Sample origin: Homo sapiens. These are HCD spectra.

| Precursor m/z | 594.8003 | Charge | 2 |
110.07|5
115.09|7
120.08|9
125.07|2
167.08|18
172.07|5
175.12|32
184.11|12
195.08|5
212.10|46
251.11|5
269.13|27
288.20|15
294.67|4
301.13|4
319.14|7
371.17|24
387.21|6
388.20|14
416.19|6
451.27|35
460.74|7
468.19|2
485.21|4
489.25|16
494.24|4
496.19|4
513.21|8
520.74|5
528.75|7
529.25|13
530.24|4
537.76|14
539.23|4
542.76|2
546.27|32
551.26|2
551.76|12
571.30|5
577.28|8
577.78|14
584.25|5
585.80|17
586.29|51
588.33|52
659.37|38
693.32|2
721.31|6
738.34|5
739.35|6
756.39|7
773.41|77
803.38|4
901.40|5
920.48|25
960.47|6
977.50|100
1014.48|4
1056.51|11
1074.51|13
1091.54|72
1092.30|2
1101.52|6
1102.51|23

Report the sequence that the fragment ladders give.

In neutral form, the 2+ precursor at m/z 594.8003 has a mass of 1187.586 Da.

Reading the y ions from the C-terminus, with water plus a proton (19.018) as the start:
y1 175.12: +156.10 = R
y2 288.20: +113.08 = L/I
y3 451.27: +163.07 = Y
y4 588.33: +137.06 = H
y5 659.37: +71.04 = A
y6 773.41: +114.04 = N
y7 920.48: +147.07 = F
y8 977.50: +57.02 = G
y9 1091.54: +114.04 = N
Beyond the last y ion, up to the whole peptide (MH+): 97.05 = P

b fragments, read from the N-terminus, starting with one proton (1.007):
b2 212.10: +211.09 = a gap, perhaps N + P
b3 269.13: +57.03 = G
b4 416.19: +147.06 = F
b5 530.24: +114.05 = N
b7 738.34: +208.10 = a gap, perhaps A + H
b8 901.40: +163.06 = Y
b9 1014.48: +113.08 = L/I
Last b ion to whole peptide (MH+, less water): 156.10 = R

The peptide that matches is PNGFNAHYLR, with a calculated mass of 1187.584 Da. These steps cannot tell L from I.

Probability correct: 99%
Peak identities: immonium H (110.07); immonium F (120.08); NG internal (172.07); y1 (175.12); a2 (184.11); b2-NH3 (195.08); b2 (212.10); b3-H2O (251.11); b3 (269.13); y2 (288.20); HY internal (301.13); NGF internal (319.14); y6(2+) (387.21); a4 (388.20); b4 (416.19); y3 (451.27); y7(2+) (460.74); y8(2+) (489.25); b5-NH3 (513.21); b5 (530.24); y9-NH3(2+) (537.76); y9(2+) (546.27); y4-NH3 (571.30); b6-NH3 (584.25); parent-H2O(2+) (585.80); parent-NH3(2+) (586.29); y4 (588.33); y5 (659.37); b7-NH3 (721.31); b7 (738.34); y6-NH3 (756.39); y6 (773.41); b8 (901.40); y7 (920.48); y8-NH3 (960.47); y8 (977.50); b9 (1014.48); y9-NH3 (1074.51); y9 (1091.54)